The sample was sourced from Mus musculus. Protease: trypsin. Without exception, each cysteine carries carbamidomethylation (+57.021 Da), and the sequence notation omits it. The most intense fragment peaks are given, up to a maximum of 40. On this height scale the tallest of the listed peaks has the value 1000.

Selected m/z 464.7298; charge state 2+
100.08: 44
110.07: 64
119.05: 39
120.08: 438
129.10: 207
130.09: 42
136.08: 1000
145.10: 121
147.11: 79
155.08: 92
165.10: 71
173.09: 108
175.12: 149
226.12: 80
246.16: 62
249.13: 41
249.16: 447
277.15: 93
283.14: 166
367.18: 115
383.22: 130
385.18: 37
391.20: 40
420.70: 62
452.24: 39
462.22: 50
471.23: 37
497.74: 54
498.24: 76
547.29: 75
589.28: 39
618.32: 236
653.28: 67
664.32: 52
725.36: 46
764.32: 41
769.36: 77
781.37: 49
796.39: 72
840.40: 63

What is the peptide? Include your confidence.
FYAKDER
Probability correct: 0.95

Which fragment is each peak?
120.08 -> immonium F, 136.08 -> immonium Y, 175.12 -> y1+, 283.14 -> a2+, 391.20 -> y6++, 547.29 -> y4+, 618.32 -> y5+

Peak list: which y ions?
y1, y4, y5 and y6.

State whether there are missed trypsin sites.
Cleavage did not occur after K4; the total is 1.

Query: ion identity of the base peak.
m/z 136.08 represents immonium Y, namely the immonium ion of tyrosine.